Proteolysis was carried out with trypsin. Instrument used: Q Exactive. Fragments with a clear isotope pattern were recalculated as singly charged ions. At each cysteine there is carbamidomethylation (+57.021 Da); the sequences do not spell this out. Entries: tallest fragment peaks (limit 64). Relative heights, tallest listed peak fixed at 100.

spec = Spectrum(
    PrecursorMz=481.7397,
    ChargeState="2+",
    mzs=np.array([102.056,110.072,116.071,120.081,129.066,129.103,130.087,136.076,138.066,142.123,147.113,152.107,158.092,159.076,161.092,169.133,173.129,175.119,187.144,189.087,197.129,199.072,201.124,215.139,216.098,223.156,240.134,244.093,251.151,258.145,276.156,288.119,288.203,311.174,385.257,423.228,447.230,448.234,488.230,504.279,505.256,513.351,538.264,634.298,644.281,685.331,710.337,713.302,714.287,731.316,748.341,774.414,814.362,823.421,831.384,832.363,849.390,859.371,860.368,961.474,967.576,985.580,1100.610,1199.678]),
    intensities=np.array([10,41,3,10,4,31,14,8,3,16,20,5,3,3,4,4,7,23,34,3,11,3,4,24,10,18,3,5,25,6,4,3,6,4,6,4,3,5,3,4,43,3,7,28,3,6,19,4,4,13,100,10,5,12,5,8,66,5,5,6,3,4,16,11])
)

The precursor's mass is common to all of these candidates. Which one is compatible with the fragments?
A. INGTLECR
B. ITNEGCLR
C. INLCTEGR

Best fit: B
Match counts for b and y ions: 2 for A, 8 for B and 2 for C.

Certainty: 0.99
Ion assignments:
- 102.06: imm E
- 158.09: y1-NH3
- 175.12: y1
- 187.14: a2
- 197.13: b2-H2O
- 215.14: b2
- 216.10: TN internal
- 244.09: NE internal
- 288.20: y2
- 311.17: b3-H2O
- 448.23: y3
- 488.23: y4-NH3
- 505.26: y4
- 634.30: y5
- 731.32: y6-NH3
- 748.34: y6
- 831.38: y7-H2O
- 832.36: y7-NH3
- 849.39: y7